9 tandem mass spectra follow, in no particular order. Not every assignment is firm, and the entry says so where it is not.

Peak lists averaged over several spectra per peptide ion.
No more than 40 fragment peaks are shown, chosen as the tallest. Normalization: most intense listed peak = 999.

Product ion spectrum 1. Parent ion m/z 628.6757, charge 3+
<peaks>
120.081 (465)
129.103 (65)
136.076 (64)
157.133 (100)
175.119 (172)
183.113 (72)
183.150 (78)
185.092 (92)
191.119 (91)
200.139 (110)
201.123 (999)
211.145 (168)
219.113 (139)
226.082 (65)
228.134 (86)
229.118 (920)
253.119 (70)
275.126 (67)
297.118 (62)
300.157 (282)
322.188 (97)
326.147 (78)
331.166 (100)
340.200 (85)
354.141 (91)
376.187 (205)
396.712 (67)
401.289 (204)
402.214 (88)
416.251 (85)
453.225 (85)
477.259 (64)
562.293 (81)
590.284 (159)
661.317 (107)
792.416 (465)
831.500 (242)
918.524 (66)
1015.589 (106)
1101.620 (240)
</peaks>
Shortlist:
* DIALGGQGAPLVPAFHHAL [90%]
Modified residues: none | Share of listed intensity explained: 68% | Cleavages seen: 6 of 18
Marked peaks: 120.081 F immonium, 183.150 int(PL-CO), 191.119 int(AF-CO), 201.123 a2, 211.145 int(PL), 219.113 int(AF), 228.134 int(LGG), 229.118 b2, 275.126 int(HH), 300.157 b3, 322.188 y3-H2O, 340.200 y3, 396.712 y7 2+, 453.225 int(PAFH), 477.259 y4, 590.284 int(PAFHH), 661.317 int(PAFHHA), 792.416 y7, 1101.620 y10

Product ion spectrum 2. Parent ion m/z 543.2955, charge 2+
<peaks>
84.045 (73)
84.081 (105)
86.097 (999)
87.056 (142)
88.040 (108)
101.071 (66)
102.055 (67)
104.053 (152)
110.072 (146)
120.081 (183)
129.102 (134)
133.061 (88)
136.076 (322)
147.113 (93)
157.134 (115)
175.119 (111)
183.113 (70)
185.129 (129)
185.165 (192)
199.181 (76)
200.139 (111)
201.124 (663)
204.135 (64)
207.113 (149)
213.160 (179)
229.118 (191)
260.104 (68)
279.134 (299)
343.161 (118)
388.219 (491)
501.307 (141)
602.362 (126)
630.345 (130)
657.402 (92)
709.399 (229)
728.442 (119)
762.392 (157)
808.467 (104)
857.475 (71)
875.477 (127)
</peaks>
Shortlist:
* DLNLEIPSGK [99%]
Modified residues: none | Share of listed intensity explained: 51% | Cleavages seen: 7 of 9
Marked peaks: 84.045 E-H2O immonium, 84.081 K-NH3 immonium, 86.097 L/I immonium, 87.056 N immonium, 88.040 a1, 102.055 E immonium, 129.102 y1-H2O, 147.113 y1, 201.124 a2, 204.135 y2, 229.118 b2, 343.161 b3, 388.219 y4, 501.307 y5, 630.345 y6, 857.475 y8

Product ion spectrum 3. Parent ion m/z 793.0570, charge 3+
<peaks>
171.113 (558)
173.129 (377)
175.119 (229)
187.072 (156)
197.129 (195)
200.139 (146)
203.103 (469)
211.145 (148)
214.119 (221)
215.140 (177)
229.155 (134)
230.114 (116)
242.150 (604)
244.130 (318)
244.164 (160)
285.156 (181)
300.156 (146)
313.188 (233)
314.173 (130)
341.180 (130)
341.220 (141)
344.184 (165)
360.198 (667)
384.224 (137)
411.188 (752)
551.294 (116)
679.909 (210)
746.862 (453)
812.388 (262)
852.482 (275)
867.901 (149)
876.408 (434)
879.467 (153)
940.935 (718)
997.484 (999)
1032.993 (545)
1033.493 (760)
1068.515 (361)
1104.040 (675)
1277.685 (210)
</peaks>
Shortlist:
* AVAAALEQMPRFNSSLSEDGQR [90%]
Modified residues: none | Share of listed intensity explained: 63% | Cleavages seen: 10 of 21
Marked peaks: 171.113 b2, 175.119 y1, 214.119 int(AAA), 242.150 b3, 313.188 b4, 314.173 int(ALE), 360.198 y3, 384.224 b5, 746.862 y13 2+, 812.388 y14 2+, 867.901 y15-NH3 2+, 876.408 y15 2+, 940.935 y16 2+, 997.484 y17 2+, 1032.993 y18 2+, 1033.493 y18 2+ isotope, 1068.515 y19 2+, 1104.040 y20 2+

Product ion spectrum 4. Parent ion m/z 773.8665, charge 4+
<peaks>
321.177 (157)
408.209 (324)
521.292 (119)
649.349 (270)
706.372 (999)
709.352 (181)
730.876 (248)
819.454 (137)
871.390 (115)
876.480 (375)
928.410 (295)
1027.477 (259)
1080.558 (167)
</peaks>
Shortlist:
* DALRQN(+0.98)GDGVGGSITYDYEGFGIGGAISSSK [90%]
Modified residues: deamidation on N6 | Share of listed intensity explained: 88% | Cleavages seen: 11 of 30
Marked peaks: 321.177 y3, 408.209 y4, 521.292 y5, 649.349 y7, 706.372 y8, 819.454 y9, 871.390 b8, 876.480 y10, 928.410 b9, 1027.477 b10, 1080.558 y12

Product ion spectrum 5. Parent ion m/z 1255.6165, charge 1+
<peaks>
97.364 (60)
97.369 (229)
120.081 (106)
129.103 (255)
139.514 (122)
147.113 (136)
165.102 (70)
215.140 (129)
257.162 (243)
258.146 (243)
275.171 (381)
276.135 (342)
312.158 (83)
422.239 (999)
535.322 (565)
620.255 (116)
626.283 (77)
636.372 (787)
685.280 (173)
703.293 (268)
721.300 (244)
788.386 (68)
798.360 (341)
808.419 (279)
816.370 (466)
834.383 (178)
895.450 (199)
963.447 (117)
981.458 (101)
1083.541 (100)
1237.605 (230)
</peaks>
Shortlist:
* ATSTSGDTLFQK [99%]
Modified residues: none | Share of listed intensity explained: 81% | Cleavages seen: 8 of 11
Marked peaks: 120.081 F immonium, 129.103 y1-H2O, 147.113 y1, 215.140 int(TL), 257.162 y2-H2O, 275.171 y2, 276.135 int(FQ), 422.239 y3, 535.322 y4, 620.255 b7, 636.372 y5, 703.293 b8-H2O, 721.300 b8, 808.419 y7, 816.370 b9-H2O, 834.383 b9, 895.450 y8, 963.447 b10-H2O, 981.458 b10, 1083.541 y10, 1237.605 prec-H2O

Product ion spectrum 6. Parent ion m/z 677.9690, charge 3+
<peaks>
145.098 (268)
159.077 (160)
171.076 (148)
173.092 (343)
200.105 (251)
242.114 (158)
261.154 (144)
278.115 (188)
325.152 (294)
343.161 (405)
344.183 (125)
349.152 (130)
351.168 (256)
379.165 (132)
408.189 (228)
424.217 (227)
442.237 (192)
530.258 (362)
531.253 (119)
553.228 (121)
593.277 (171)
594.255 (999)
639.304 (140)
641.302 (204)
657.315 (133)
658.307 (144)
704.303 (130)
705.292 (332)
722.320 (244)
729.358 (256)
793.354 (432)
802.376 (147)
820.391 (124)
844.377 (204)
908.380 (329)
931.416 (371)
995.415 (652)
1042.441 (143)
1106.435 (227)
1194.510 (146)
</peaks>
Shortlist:
* ATSTVTGGYAQSDAQGQM(+15.99)N(+0.98)K [75%]
* ATSTVTGGYAQSDAQGQ(+0.98)M(+15.99)NK [10%]
The peaks do not settle the modification site.
Marked peaks under the best match: 145.098 a2, 159.077 int(TG), 173.092 b2, 200.105 int(AQ), 242.114 b3-H2O, 278.115 int(GGY), 343.161 b4-H2O, 349.152 int(GGYA), 379.165 int(TGGY), 442.237 b5-H2O, 530.258 y5-CH4SO, 531.253 y5-CH4SO isotope, 553.228 y10-H2O 2+, 594.255 y5, 657.315 b8-H2O, 705.292 y6-NH3, 722.320 y6, 729.358 y7-CH4SO, 793.354 y7, 820.391 b9-H2O, 844.377 y8-CH4SO, 908.380 y8, 931.416 y9-CH4SO, 995.415 y9, 1106.435 y10-NH3, 1194.510 y11

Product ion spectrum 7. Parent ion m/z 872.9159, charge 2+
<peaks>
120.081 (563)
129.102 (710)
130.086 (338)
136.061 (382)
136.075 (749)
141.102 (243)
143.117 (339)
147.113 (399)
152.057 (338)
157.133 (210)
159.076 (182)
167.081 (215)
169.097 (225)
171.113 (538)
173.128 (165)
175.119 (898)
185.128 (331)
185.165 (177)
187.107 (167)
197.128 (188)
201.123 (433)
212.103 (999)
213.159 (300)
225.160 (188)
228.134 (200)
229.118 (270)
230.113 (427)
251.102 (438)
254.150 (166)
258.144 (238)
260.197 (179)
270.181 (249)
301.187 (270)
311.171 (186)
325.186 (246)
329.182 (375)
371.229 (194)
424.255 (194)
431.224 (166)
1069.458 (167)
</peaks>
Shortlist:
* ASAVLAVM(+15.99)DYTQMNSK [60%]
* ASAVLAVMDYTQM(+15.99)NSK [30%]
The peaks do not settle the modification site.
Marked peaks under the best match: 129.102 y1-H2O, 130.086 y1-NH3, 136.075 Y immonium, 147.113 y1, 159.076 b2, 212.103 b3-H2O, 230.113 b3, 258.144 int(SAV), 301.187 a4, 311.171 b4-H2O, 329.182 b4, 371.229 int(SAVL), 424.255 b5-H2O, 1069.458 y9-CH4SO

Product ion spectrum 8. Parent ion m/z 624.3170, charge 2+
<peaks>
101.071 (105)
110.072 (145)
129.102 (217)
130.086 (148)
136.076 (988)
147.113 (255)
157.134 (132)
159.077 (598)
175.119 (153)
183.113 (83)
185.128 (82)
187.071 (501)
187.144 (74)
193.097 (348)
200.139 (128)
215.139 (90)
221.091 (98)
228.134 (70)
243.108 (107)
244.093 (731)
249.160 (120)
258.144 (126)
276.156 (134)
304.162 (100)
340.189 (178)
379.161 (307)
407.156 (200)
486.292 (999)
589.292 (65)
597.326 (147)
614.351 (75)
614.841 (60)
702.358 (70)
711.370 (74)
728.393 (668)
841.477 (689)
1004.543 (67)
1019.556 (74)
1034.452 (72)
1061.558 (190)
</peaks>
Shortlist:
* DAGYINQPLEK [99%]
Modified residues: none | Share of listed intensity explained: 86% | Cleavages seen: 8 of 10
Marked peaks: 101.071 Q immonium, 129.102 y1-H2O, 130.086 y1-NH3, 136.076 Y immonium, 147.113 y1, 159.077 a2, 187.071 b2, 193.097 int(GY-CO), 200.139 int(IN-CO), 221.091 int(GY), 228.134 int(IN), 243.108 int(NQ), 244.093 b3, 258.144 y2-H2O, 276.156 y2, 340.189 int(PLE), 379.161 a4, 407.156 b4, 486.292 y4, 597.326 y5-NH3, 614.351 y5, 711.370 y6-NH3, 728.393 y6, 841.477 y7, 1004.543 y8, 1061.558 y9

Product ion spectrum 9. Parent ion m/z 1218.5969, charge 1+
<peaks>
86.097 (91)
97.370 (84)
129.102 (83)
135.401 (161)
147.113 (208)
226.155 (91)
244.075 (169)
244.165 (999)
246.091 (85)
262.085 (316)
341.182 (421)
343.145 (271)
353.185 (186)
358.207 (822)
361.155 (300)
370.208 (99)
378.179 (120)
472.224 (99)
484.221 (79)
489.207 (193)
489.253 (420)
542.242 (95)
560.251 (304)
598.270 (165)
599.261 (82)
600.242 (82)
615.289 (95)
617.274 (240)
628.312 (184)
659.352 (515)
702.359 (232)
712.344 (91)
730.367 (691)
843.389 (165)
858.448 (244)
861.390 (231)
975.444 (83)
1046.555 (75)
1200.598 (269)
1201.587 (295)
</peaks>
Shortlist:
* C(+57.02)TVQAGLMNPK [99%]
Modified residues: carbamidomethylation on C1 | Share of listed intensity explained: 81% | Cleavages seen: 9 of 10
Marked peaks: 86.097 L/I immonium, 129.102 y1-H2O, 147.113 y1, 226.155 y2-H2O, 244.165 y2, 246.091 int(MN), 262.085 b2, 343.145 int(MNP), 358.207 y3, 361.155 b3, 370.208 int(QAGL), 489.207 b4, 489.253 y4, 542.242 b5-H2O, 560.251 b5, 599.261 b6-H2O, 600.242 b6-NH3, 617.274 b6, 659.352 y6, 702.359 a7, 712.344 b7-H2O, 730.367 b7, 843.389 b8-H2O, 858.448 y8, 861.390 b8, 975.444 b9, 1200.598 prec-H2O, 1201.587 prec-NH3

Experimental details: The sample was obtained from Escherichia coli. Fragmentation | HCD.